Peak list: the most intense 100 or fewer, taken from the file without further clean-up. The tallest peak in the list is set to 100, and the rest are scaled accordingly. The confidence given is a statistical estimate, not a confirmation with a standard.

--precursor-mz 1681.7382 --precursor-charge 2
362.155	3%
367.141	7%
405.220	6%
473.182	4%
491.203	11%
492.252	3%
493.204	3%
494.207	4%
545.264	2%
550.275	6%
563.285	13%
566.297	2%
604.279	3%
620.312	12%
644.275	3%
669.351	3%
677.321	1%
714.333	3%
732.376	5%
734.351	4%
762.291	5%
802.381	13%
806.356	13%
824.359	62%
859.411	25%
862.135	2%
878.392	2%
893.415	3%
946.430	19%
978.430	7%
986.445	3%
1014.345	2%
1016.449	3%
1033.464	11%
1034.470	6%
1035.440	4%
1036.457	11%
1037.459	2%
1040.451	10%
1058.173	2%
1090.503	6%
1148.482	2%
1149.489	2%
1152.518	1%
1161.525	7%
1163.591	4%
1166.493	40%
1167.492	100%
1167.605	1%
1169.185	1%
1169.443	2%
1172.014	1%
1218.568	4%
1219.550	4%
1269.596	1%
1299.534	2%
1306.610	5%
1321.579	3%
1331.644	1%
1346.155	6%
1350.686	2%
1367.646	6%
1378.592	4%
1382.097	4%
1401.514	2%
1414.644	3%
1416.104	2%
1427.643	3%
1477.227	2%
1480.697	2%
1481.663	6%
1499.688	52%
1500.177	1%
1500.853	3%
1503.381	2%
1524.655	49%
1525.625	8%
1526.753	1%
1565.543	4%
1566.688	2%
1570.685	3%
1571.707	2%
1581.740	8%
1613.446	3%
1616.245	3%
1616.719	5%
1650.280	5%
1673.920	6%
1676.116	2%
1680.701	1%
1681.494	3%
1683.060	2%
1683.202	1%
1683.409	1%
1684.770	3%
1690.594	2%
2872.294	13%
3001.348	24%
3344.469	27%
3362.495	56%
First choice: LYQSAGGM(ox)PGGMPGGFPGGGAPPSGGASSGPTIEEVD
Est. probability: 99%
Modified residues: oxidation on M8
Theoretical neutral mass: 3361.4867 Da
Mass error: -7.4 ppm
Matched intensity: 58%
Protein: Heat shock cognate 71 kDa protein (HSPA8, P11142)
Location: 610-646
Protein's organism: Homo sapiens
Residues whose order the peaks leave open: L1-Q3, P9-G10, P13-F16, P17-G18, G19-A21, P22-S24, G26-A27, P31-T32, E35-D37
Fragment matches: 362.155 [y(3)], 405.220 [b(3)], 473.182 [y(4)-H2O], 491.203 [y(4)], 492.252 [b(4)], 545.264 [b(5)-H2O], 563.285 [b(5)], 604.279 [y(5)], 620.312 [b(6)], 677.321 [b(7)], 802.381 [y(7)], 806.356 [b(8)-H2O], 824.359 [b(8)], 859.411 [y(8)], 946.430 [y(9)], 978.430 [b(10)], 1033.464 [y(10)], 1034.470 [y(10)+i], 1035.440 [b(11)], 1148.482 [b(12)-H2O], 1149.489 [b(12)-H2O+i], 1161.525 [y(12)], 1166.493 [b(12)], 1218.568 [y(13)], 1481.663 [y(16)-H2O], 1499.688 [y(16)], 1524.655 [b(16)], 1684.770 [y(19)], 2872.294 [b(33)], 3001.348 [b(34)], 3362.495 [precursor]

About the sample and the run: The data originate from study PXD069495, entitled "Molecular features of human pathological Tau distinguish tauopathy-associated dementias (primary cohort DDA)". Material from Homo sapiens was analysed. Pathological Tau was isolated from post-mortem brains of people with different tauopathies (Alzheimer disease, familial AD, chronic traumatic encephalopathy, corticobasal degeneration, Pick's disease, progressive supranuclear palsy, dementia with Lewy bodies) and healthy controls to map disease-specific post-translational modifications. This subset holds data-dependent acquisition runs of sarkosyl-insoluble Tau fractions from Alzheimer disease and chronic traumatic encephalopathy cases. Sample details: material: cerebral cortex; clinical group: chronic traumatic encephalopathy; extract: sarkosyl-insoluble fraction. Proteolysis was carried out with trypsin. Data acquired on timsTOF Pro.